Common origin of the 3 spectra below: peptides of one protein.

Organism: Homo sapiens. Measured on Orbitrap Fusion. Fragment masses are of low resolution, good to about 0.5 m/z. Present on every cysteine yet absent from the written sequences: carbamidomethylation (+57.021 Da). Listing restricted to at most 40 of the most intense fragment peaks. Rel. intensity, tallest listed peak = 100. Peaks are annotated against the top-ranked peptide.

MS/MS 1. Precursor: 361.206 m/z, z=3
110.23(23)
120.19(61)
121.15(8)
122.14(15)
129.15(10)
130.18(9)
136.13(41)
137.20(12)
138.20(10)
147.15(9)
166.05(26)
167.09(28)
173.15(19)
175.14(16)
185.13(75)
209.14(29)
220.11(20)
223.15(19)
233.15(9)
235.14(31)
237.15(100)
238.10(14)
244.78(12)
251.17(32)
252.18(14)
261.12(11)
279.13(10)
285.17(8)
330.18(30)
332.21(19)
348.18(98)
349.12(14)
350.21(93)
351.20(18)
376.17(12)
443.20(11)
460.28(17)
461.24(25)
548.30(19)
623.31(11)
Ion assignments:
185.13 y1 +R[Label:13C(6)15N(4)]
348.18 y2 +Y
461.24 y3 +I
548.30 y4 +S
237.15 b2 +VH
350.21 b3 +L
167.09 y1-18
330.18 y2-18
332.21 b3-18
209.14 a2
136.13 immonium Y
351.20 b3 isotope
First choice: VHLPSSIYR[Label:13C(6)15N(4)] (99%)

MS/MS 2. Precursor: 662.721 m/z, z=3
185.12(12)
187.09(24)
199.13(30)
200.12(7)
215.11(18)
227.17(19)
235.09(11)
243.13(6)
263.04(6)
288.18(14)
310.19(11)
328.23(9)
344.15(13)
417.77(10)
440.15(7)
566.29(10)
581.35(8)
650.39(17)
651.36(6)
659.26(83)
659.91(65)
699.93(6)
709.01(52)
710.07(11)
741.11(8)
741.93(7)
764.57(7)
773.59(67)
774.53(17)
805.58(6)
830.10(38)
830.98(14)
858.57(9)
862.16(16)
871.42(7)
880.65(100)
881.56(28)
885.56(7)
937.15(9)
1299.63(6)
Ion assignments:
185.12 y1 +R[Label:13C(6)15N(4)]
243.13 y4(2+) +SVL
581.35 y5 +P
417.77 y7(2+) +SR[Label:13C(6)15N(4)]
659.26 y12(2+)
440.15 y12(3+)
709.01 y13(2+) +V
773.59 y14(2+) +E
830.10 y15(2+) +L
880.65 y16(2+) +T
937.15 y17(2+) +L
227.17 b2 +LL
328.23 b3 +T
1299.63 y12-18
650.39 y12-18(2+)
699.93 y13-18(2+)
764.57 y14-18(2+)
871.42 y16-18(2+)
310.19 b3-18
805.58 b8-18
199.13 a2
First choice: LLTLEVPGVTESR[Label:13C(6)15N(4)]PSVLR[Label:13C(6)15N(4)] (99%)

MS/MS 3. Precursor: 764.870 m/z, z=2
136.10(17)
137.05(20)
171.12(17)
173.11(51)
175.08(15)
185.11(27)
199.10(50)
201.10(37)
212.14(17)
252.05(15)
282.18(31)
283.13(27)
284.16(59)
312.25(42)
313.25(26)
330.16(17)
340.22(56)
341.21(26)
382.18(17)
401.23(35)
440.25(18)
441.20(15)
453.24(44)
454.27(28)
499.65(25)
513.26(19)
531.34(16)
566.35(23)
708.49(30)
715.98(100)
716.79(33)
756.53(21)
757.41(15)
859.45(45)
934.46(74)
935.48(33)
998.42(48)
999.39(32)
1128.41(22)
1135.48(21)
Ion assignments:
185.11 y1 +R[Label:13C(6)15N(4)]
998.42 y8
499.65 y8(2+)
201.10 b2 +SL
330.16 b3 +E
312.25 b3-18
173.11 a2
513.26 b5-18 or y4-18
531.34 y4 or b5
999.39 y8 isotope
First choice: SLESNPEQLQAM[Oxidation]R[Label:13C(6)15N(4)] (99%)

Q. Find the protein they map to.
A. Helicase MOV-10 (MOV10, Q9HCE1).

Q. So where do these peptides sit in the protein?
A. LLTLEVPGVTESRPSVLR (376-393), SLESNPEQLQAMR (496-508), VHLPSSIYR (569-577).

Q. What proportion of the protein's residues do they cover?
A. Covered: 40 of 1003 residues = 4%.